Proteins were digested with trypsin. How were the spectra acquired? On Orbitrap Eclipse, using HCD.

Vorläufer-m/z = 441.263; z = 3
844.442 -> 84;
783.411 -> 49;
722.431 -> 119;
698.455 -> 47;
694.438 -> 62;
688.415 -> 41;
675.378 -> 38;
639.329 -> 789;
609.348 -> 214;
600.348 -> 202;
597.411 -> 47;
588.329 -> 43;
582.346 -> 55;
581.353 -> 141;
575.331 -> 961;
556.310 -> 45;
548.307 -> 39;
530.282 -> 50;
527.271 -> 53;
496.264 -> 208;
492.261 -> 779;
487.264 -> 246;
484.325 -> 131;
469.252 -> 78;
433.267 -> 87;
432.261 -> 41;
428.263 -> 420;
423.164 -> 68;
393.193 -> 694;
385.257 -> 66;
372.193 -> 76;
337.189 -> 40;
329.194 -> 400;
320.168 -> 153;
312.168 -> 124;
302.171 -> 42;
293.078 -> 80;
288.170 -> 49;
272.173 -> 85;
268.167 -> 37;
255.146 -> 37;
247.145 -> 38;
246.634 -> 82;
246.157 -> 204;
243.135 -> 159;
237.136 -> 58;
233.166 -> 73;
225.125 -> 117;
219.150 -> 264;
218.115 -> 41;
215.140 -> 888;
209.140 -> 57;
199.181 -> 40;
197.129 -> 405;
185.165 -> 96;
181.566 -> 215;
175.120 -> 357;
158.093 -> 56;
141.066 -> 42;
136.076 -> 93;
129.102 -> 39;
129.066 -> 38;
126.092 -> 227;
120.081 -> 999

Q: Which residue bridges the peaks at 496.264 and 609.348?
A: The observed gap, 113.084, agrees with the residue mass of leucine or isoleucine (L/I), 113.084.

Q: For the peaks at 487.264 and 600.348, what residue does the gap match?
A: The step is 113.084; leucine or isoleucine (L/I) has residue mass 113.084 and matches it.

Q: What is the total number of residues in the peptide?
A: Residues: 12.

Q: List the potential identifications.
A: NRPQILIGTPGR
Match probability: 98%
Also possible: nothing close

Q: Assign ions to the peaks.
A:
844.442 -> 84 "n/a";
783.411 -> 49 "n/a";
722.431 -> 119 "b6";
698.455 -> 47 "n/a";
694.438 -> 62 "a6";
688.415 -> 41 "n/a";
675.378 -> 38 "n/a";
639.329 -> 789 "n/a";
609.348 -> 214 "b5";
600.348 -> 202 "y6";
597.411 -> 47 "n/a";
588.329 -> 43 "n/a";
582.346 -> 55 "n/a";
581.353 -> 141 "a5";
575.331 -> 961 "n/a";
556.310 -> 45 "n/a";
548.307 -> 39 "n/a";
530.282 -> 50 "n/a";
527.271 -> 53 "n/a";
496.264 -> 208 "b4";
492.261 -> 779 "n/a";
487.264 -> 246 "y5";
484.325 -> 131 "n/a";
469.252 -> 78 "y5-H2O";
433.267 -> 87 "n/a";
432.261 -> 41 "n/a";
428.263 -> 420 "n/a";
423.164 -> 68 "n/a";
393.193 -> 694 "n/a";
385.257 -> 66 "n/a";
372.193 -> 76 "n/a";
337.189 -> 40 "n/a";
329.194 -> 400 "y3";
320.168 -> 153 "n/a";
312.168 -> 124 "y3-NH3";
302.171 -> 42 "n/a";
293.078 -> 80 "n/a";
288.170 -> 49 "n/a";
272.173 -> 85 "n/a";
268.167 -> 37 "n/a";
255.146 -> 37 "n/a";
247.145 -> 38 "n/a";
246.634 -> 82 "n/a";
246.157 -> 204 "n/a";
243.135 -> 159 "n/a";
237.136 -> 58 "n/a";
233.166 -> 73 "n/a";
225.125 -> 117 "n/a";
219.150 -> 264 "n/a";
218.115 -> 41 "n/a";
215.140 -> 888 "n/a";
209.140 -> 57 "n/a";
199.181 -> 40 "n/a";
197.129 -> 405 "n/a";
185.165 -> 96 "n/a";
181.566 -> 215 "n/a";
175.120 -> 357 "y1";
158.093 -> 56 "y1-NH3";
141.066 -> 42 "n/a";
136.076 -> 93 "n/a";
129.102 -> 39 "n/a";
129.066 -> 38 "n/a";
126.092 -> 227 "n/a";
120.081 -> 999 "n/a"